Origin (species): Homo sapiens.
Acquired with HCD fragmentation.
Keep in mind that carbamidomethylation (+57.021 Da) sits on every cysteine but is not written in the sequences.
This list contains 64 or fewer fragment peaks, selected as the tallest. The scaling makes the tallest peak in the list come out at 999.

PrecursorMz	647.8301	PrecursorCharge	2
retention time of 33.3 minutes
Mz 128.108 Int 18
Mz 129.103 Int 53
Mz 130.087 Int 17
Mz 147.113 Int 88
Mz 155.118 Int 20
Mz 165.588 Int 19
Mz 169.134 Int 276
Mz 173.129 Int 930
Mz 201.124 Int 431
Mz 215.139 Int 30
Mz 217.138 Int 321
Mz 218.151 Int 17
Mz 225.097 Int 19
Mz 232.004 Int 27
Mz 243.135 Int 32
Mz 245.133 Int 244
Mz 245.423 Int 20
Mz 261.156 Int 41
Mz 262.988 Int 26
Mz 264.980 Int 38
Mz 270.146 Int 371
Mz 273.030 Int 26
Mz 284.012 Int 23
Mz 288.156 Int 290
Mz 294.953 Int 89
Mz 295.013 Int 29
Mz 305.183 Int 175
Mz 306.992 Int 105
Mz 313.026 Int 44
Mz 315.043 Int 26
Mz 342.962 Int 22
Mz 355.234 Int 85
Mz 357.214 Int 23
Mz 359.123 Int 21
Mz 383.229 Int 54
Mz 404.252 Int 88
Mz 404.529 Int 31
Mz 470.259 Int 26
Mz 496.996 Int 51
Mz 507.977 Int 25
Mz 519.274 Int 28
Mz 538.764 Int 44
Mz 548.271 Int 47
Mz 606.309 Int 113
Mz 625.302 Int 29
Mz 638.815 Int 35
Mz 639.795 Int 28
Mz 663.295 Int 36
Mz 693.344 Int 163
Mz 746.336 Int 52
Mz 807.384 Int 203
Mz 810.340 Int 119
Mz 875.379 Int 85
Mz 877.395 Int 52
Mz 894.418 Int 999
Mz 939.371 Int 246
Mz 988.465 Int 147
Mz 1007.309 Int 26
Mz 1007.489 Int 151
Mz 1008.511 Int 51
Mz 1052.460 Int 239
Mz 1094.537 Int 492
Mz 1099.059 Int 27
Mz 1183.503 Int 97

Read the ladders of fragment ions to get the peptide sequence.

The precursor at m/z 647.8301 with charge 2+ has a neutral mass of 1293.646 Da.

The y series is read from the C-terminus and starts from water plus a proton (19.018):
y1 147.113: +128.095 = K
y2 218.151: +71.038 = A
y3 305.183: +87.032 = S
y4 404.252: +99.069 = V
y5 519.274: +115.022 = D
y6 606.309: +87.035 = S
y7 693.344: +87.035 = S
y8 807.384: +114.040 = N
y9 894.418: +87.034 = S
y10 1007.489: +113.071 = L/I
y11 1094.537: +87.048 = S
Subtract the last y ion from the whole peptide (MH+): 200.12 = possibly L/I + S, or T + V (order not shown)

In the b series, reading runs from the N-terminus and begins at a proton (1.007):
b2 201.124: +200.117 = possibly L/I + S, or T + V (order not shown)
b3 288.156: +87.032 = S

Reading, N- to C-terminus: [gap 200.117]SLSNSSDVSAK (unresolved stretches are given as masses). Any L could be I.

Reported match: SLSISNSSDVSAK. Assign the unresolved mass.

SL accounts for the 200.117 gap (calc. 200.116).
Its calculated mass is 1293.641 Da, and the precursor gives 1293.646.

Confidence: very strong, 99%
Annotation: 894.418: y9; 173.129: a2; 1094.537: y11; 201.124: b2; 270.146: b3-H2O; 288.156: b3; 807.384: y8; 305.183: y3; 693.344: y7; 1007.489: y10; 606.309: y6; 404.252: y4; 147.113: y1; 383.229: b4-H2O; 129.103: y1-H2O; 877.395: y9-NH3; 538.764: y11-H2O(2+); 638.815: precursor-H2O(2+); 519.274: y5; 470.259: b5-H2O; 130.087: y1-NH3; 218.151: y2